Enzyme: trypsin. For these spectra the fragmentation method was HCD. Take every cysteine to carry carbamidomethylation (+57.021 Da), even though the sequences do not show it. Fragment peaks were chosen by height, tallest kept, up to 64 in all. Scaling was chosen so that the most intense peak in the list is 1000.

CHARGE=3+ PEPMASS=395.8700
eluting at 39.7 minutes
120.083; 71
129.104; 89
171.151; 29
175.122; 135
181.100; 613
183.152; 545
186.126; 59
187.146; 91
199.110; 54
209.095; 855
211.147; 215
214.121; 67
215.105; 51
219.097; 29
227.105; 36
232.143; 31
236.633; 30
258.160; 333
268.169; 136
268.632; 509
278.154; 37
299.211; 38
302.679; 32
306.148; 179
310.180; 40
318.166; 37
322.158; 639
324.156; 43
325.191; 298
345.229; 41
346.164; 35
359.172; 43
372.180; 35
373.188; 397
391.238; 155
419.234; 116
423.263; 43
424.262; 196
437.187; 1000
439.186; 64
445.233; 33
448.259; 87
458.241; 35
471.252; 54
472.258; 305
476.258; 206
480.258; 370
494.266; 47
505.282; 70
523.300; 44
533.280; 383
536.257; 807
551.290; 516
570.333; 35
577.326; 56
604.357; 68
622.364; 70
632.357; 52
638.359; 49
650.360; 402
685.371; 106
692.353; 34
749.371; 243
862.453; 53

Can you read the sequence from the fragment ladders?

Taking the precursor at m/z 395.8700 with its charge of 3+, we get a neutral mass of 1184.588 Da.

The y ions, taken from the C-terminus, build up from water plus a proton (19.018):
y1 175.122: +156.104 = R
y2 322.158: +147.036 = M(+15.99)
y3 437.187: +115.029 = D
y4 536.257: +99.070 = V
y? 692.353: +156.096 = a gap that fits R, or G + V (order open)
y? 749.371: +57.018 = G
y? 862.453: +113.082 = L/I
Beyond the last y ion, up to the whole peptide (MH+): 323.14 = a gap that fits H + W (order open)

b ladder as read from the N-terminus, with a proton (1.007) as the base:
b2 227.105: +226.098 = a gap that fits E + P (order open)
b3 324.156: +97.051 = P
b5 494.266: +170.110 = a gap that fits A + V, or G + L/I (order open)
b6 551.290: +57.024 = G
b7 650.360: +99.070 = V

What the steps support is [gap 226.098]PLGGVVDM[Oxidation]R; they leave the rest open. Any L could be I.

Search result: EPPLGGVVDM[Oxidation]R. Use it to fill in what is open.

- EP: calculated 226.095, observed 226.098
Peptide mass: 1184.586 Da (calculated).

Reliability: 99%
Fragment annotation:
175.12	y1
322.16	y2
437.19	y3
219.10	y3++
536.26	y4
268.63	y4++
318.17	y5++
692.35	y6
749.37	y7
862.45	y8
480.26	y9++
227.11	b2
324.16	b3
494.27	b5
551.29	b6
650.36	b7
258.16	y2-CH4SO
373.19	y3-CH4SO
472.26	y4-CH4SO
236.63	y4-CH4SO++
685.37	y7-CH4SO
448.26	y9-CH4SO++
471.25	y9-H2O++
209.10	b2-H2O
306.15	b3-H2O
419.23	b4-H2O
476.26	b5-H2O
533.28	b6-H2O
199.11	a2
622.36	a7
183.15	PL-CO internal
211.15	PL internal
214.12	GGV internal
215.11	VD internal
268.17	PLG internal
325.19	PLGG internal
424.26	PLGGV internal